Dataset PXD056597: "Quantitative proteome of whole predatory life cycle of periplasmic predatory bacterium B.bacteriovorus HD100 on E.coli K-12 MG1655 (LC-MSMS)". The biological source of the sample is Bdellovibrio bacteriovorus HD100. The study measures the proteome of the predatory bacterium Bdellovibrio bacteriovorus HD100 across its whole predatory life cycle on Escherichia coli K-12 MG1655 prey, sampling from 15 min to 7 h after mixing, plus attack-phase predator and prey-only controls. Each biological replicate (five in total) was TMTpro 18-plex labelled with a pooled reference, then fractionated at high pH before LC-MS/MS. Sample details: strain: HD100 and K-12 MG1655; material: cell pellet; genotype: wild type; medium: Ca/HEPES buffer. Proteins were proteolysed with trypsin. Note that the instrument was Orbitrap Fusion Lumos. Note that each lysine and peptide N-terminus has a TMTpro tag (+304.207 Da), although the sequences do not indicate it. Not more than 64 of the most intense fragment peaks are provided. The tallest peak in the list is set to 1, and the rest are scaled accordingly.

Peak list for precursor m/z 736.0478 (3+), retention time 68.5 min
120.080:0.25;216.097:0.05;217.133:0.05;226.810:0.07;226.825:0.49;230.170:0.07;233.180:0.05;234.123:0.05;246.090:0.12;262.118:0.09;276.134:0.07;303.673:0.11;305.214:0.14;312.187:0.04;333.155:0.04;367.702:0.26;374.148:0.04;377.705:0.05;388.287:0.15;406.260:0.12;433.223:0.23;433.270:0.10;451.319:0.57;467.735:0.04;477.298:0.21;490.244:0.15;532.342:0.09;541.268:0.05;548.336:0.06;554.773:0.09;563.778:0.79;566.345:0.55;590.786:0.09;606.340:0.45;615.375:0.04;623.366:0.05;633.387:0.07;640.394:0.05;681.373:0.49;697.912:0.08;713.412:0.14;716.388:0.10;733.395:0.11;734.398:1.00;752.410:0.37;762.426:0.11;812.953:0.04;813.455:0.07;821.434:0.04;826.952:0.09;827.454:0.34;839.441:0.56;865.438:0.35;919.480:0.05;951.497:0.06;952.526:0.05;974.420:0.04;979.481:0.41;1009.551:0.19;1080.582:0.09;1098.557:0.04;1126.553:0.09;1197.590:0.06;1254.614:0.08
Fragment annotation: b4 = 734.398, y1 = 451.319, y5 = 839.441, y2 = 566.345, y3 = 681.373, b3 = 606.340, b6 = 979.481, y4 = 752.410, b5 = 865.438, y4-18^2 = 367.702, imm F = 120.080, b2 = 477.298, y7 = 1009.551, tag ion = 305.214, b1 = 406.260, int. MN = 246.090, b4-18 = 716.388, b7 = 1126.553, int. NF = 262.118, y8 = 1080.582, b9 = 1254.614, int. FAG = 276.134, b8 = 1197.590, y2-18 = 548.336, y6 = 952.526, int. NF-28 = 234.123, y5-18 = 821.434, a7 = 1098.557, int. QMN = 374.148, int. NFA = 333.155
Best match: TAEQMNFAGLSADDK, almost certain, 99%
Modifications: only the fixed ones
Molecular formula: C82[13C]14H154N20[15N]4O32S
Precursor error: -0.8 ppm
Cleavages seen: 14 of 14
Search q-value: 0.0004
Taxon: Bdellovibrio bacteriovorus
Neutral mass: 2205.122 Da
Residues the ladder does not order: none
Probable co-eluting peptide: GAVTVDKDEEPFNTNFDK, 4+, precursor 735.39. Ions: b2 = 433.270, b3 = 532.342, b4 = 633.387, y3 = 713.412, y4 = 827.454